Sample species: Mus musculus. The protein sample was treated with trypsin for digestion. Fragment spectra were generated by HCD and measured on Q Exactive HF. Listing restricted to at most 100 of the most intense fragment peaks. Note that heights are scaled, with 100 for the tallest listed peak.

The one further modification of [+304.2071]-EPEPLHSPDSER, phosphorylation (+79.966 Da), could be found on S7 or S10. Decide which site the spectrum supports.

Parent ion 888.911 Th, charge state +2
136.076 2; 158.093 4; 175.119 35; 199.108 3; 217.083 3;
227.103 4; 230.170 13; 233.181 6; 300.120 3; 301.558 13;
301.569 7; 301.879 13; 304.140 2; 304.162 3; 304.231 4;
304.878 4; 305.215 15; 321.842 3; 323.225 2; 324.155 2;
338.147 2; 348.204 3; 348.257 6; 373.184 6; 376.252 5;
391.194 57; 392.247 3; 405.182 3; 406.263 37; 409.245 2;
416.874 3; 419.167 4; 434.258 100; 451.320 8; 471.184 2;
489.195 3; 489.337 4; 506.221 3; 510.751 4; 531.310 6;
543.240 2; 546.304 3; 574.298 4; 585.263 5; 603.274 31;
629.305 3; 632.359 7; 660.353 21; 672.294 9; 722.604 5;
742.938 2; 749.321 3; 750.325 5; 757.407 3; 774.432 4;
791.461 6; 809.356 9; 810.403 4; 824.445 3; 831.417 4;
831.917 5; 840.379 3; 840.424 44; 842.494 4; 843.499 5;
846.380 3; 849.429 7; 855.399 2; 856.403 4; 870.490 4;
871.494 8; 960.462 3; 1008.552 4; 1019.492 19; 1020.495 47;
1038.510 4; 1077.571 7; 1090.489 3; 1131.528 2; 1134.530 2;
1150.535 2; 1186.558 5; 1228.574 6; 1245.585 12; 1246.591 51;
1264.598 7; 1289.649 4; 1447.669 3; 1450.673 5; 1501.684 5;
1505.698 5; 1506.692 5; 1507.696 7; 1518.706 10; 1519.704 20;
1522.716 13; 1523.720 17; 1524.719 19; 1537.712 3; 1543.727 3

The peptide is [+304.2071]-EPEPLHS[+79.9663]PDSER, with the modification on S7. y3 at 391.194, y4 at 506.221 and y5 at 603.274 will fit S7 but will not fit S10.

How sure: 99%
Identified fragments: 175.119 y1, 304.162 y2, 391.194 y3, 506.221 y4, 603.274 y5, 434.258 b1, 531.310 b2, 660.353 b3, 757.407 b4, 870.490 b5, 158.093 y1-NH3, 373.184 y3-H2O, 489.195 y4-NH3, 585.263 y5-H2O, 809.356 y7-H3PO4, 405.182 y7-H3PO4++, 1019.492 y9-H3PO4, 1245.585 y11-H3PO4, 406.263 a1, 632.359 a3, 842.494 a5, 199.108 internal PE-CO, 217.083 internal SE, 227.103 internal PE, 300.120 internal PDS, 324.155 internal PEP, 348.204 internal PLH, 574.298 internal PEPLH, 305.215 cleaved tag